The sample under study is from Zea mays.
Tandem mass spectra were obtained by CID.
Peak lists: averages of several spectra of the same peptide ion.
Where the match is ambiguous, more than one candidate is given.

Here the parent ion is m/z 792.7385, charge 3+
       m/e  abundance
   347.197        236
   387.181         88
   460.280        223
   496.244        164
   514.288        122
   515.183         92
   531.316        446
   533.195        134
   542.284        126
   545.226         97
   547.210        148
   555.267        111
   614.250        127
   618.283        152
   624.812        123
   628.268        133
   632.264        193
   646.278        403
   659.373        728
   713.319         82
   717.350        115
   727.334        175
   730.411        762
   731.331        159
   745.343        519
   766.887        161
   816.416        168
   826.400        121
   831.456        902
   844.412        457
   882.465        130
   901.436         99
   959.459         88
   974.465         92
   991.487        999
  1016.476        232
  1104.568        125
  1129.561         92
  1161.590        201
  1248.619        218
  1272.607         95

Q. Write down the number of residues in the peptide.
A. 24 residues long.

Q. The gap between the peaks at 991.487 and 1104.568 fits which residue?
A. The match is leucine or isoleucine (L/I): gap 113.081, residue mass 113.084.

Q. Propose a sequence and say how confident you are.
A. LSADC[+57.0215]VVVGGGISGLC[+57.0215]TAQALATR (secure, 99%)

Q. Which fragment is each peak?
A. 347.197 [y3+]; 460.280 [y4+]; 531.316 [y5+]; 659.373 [y6+]; 730.411 [y7+]; 831.456 [y8+]; 991.487 [y9+]; 496.244 [y9++]; 1104.568 [y10+]; 1161.590 [y11+]; 1248.619 [y12+]; 624.812 [y12++]; 766.887 [y16++]; 816.416 [y17++]; 387.181 [b4+]; 547.210 [b5+]; 646.278 [b6+]; 745.343 [b7+]; 844.412 [b8+]; 901.436 [b9+]; 1272.607 [b14+]; 514.288 [y5-NH3+]; 974.465 [y9-NH3+]; 628.268 [b6-H2O+]; 727.334 [b7-H2O+]; 826.400 [b8-H2O+]; 618.283 [a6+]; 717.350 [a7+]

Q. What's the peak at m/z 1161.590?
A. At m/z 1161.590: y11+, corresponding to the last 11 residues (GLCTAQALATR), charge 1+.

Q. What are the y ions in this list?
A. y3, y4, y5, y6, y7, y8, y9, y10, y11, y12, y16 and y17.